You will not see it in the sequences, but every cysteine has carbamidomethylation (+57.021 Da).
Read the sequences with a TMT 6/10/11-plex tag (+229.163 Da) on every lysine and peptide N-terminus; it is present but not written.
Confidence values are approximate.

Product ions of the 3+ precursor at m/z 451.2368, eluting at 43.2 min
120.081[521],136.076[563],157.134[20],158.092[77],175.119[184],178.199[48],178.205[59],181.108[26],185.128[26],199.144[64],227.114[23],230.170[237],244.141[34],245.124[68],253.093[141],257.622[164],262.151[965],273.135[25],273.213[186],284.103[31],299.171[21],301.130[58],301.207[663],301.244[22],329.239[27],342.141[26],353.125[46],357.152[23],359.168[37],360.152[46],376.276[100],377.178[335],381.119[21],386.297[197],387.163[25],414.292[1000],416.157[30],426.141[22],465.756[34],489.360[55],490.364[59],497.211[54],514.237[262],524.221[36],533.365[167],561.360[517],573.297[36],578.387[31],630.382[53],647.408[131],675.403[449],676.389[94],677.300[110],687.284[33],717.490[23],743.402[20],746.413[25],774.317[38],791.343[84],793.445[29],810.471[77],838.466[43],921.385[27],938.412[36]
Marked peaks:
175.119	y(1) +R
262.151	y(2) +S
377.178	y(3) +D
514.237	y(4) +H
257.622	y(4) 2+
677.300	y(5) +Y
791.343	y(6) +N
938.412	y(7) +F
301.207	b(1) +A
414.292	b(2) +L
561.360	b(3) +F
675.403	b(4) +N
838.466	b(5) +Y
158.092	y(1)-NH3
244.141	y(2)-H2O
245.124	y(2)-NH3
359.168	y(3)-H2O
360.152	y(3)-NH3
497.211	y(4)-NH3
774.317	y(6)-NH3
921.385	y(7)-NH3
273.213	a(1)
386.297	a(2)
533.365	a(3)
647.408	a(4)
810.471	a(5)
253.093	int. HD
273.135	int. YH-CO
301.130	int. YH
416.157	int. YHD
120.081	immonium F
136.076	immonium Y
230.170	intact tag
Proposed peptides:
1. ALFNYHDSR: 99%
Elemental formula: C58[13C]4H91N16[15N]O17
Matched intensity: 87%
Bonds covered: 8 of 8
Observed mass: 1350.689 Da
Order not shown by the fragments: none

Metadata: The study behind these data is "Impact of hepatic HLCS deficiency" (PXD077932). Sample origin: Mus musculus. Conditions of this sample: run type: fraction series; material: liver; genotype: Hlcs floxed; time: 24 h fasted; tmt mix: eGFP-injected control and iCre-injected Hlcs liver knockout; fraction: 7. The peptides result from digestion with trypsin. The measurements used Orbitrap Fusion Lumos as the mass spectrometer and HCD for fragmentation.